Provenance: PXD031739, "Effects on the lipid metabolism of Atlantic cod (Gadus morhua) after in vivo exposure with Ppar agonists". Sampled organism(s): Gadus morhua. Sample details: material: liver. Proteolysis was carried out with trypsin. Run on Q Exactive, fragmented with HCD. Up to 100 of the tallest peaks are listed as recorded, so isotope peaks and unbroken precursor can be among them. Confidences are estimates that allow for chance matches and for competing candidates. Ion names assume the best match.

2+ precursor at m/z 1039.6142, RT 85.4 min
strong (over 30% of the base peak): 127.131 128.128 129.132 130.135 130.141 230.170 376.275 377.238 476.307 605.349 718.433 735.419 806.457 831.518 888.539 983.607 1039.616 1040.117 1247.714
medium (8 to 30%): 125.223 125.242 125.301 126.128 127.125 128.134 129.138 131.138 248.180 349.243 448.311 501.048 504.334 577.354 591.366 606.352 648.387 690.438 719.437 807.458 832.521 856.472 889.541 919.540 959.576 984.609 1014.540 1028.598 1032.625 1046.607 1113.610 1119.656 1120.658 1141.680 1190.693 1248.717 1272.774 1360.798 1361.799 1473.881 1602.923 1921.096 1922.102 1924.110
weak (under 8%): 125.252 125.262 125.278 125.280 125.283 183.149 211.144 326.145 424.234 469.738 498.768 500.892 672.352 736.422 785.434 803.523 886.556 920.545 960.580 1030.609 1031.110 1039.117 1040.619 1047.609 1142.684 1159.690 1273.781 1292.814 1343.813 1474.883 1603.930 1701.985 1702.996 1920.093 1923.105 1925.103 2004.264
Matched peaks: b3 at 605.349, precursor 2+ at 1039.616, whole tag at 230.170, b4 at 718.433, precursor 2+ M+1 at 1040.117, y6 at 806.457, y11 at 1247.714, b1 at 377.238, reporter ion at 127.131, y5 at 735.419, b5 at 831.518, reporter ion at 128.128, reporter ion at 130.135, y1 at 376.275, reporter ion at 129.132, b2 at 476.307, reporter ion at 130.141, b6 at 888.539, reporter ion at 129.138, reporter ion at 131.138, reporter ion at 126.128, y7 at 919.540, y4 at 648.387, reporter ion at 127.125, y12 at 1360.798, y9 at 1119.656, b7 at 959.576, reporter ion at 128.134, y11 M+1 at 1248.717, b8 at 1046.607, b3 M+1 at 606.352, b10 at 1272.774, b4 M+1 at 719.437, a1 at 349.243, b9-H2O at 1141.680, b5 M+1 at 832.521, y3 at 591.366, y8 at 1032.625, a4 at 690.438, y10 at 1190.693, a3 at 577.354, a2 at 448.311, y2 at 504.334, y13 at 1473.881, y14 at 1602.923, y6 M+1 at 807.458, y12 M+1 at 1361.799, b8-H2O at 1028.598, y9 M+1 at 1120.658, b6 M+1 at 889.541, precursor-H2O 2+ M+1 at 1031.110, b9 at 1159.690, b11 at 1343.813, precursor 2+ M+2 at 1040.619, b7 M+1 at 960.580, y7 M+1 at 920.545, b10 M+1 at 1273.781, y5 M+1 at 736.422, b9-H2O M+1 at 1142.684, b8 M+1 at 1047.609, y13 M+1 at 1474.883, precursor-H2O 2+ at 1030.609, y15 M+1 at 1702.996, y14 M+1 at 1603.930, a5 at 803.523, y15 at 1701.985
Proposed peptide: [TMT6plex]-FVELLGASLIASGSQK[TMT6plex] - firm
PTMs: a TMT 6/10/11-plex tag on the N-terminus and a TMT 6/10/11-plex tag on K16; Formula: C89[13C]8H162N20[15N]2O27; Precursor mass error: -2.4 ppm; Matched intensity: 84%; Bond coverage: 15 of 15; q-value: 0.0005; Source protein: Kynureninase (kynu, A0A8C5BKU8); Residues: 449-464; Protein's organism: Gadus morhua; Neutral mass: 2077.214 Da; Order taken from the database: none